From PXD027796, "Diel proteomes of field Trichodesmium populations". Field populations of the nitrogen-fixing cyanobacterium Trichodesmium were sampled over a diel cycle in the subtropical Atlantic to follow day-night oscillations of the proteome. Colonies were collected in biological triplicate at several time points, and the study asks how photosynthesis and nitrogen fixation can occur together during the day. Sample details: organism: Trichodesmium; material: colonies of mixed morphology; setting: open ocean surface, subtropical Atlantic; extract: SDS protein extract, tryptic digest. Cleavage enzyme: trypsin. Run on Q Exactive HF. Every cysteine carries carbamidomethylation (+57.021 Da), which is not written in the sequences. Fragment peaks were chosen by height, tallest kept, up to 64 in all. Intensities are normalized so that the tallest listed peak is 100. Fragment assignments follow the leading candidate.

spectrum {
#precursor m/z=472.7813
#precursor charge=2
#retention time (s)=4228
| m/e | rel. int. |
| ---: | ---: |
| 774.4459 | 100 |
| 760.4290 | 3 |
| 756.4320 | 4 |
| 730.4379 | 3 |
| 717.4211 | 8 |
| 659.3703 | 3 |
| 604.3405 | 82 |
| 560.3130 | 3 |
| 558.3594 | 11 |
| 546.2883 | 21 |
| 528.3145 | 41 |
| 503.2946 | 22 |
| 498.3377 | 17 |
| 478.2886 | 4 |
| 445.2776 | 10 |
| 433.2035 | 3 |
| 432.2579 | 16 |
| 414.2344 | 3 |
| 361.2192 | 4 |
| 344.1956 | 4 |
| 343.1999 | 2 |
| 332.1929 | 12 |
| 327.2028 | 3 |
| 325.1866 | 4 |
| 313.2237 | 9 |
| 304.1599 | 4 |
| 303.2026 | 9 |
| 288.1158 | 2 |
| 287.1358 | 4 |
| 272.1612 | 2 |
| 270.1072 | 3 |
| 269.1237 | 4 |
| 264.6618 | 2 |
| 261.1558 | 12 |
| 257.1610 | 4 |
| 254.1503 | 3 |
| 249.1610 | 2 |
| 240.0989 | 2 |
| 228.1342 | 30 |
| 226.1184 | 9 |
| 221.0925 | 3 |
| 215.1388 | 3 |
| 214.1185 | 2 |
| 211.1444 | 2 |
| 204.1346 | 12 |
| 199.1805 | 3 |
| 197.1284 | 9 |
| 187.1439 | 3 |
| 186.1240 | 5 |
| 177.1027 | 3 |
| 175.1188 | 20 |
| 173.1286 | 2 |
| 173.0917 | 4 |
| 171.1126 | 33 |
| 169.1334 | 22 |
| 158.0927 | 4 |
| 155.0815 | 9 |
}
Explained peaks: 175.1188 [y1], 361.2192 [y3], 432.2579 [y4], 503.2946 [y5], 604.3405 [y6], 717.4211 [y7], 774.4459 [y8], 171.1126 [b2], 228.1342 [b3], 158.0927 [y1-NH3], 257.1610 [y2-NH3], 344.1956 [y3-NH3], 756.4320 [y8-H2O], 155.0815 [TA-H2O internal], 173.0917 [TA internal], 187.1439 [IT-CO internal], 197.1284 [IT-H2O internal], 215.1388 [IT internal], 254.1503 [GIT-H2O internal], 272.1612 [GIT internal], 343.1999 [GITA internal]
Rank 1: AVGITAASVR (high, 99%)
Modifications: none
Theoretical neutral mass: 943.5451 Da
Precursor error: +3.1 ppm
Explained intensity: 59%
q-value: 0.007
Measured neutral mass: 943.548 Da
Order not fixed by the main ion series: A1-V2, S8-V9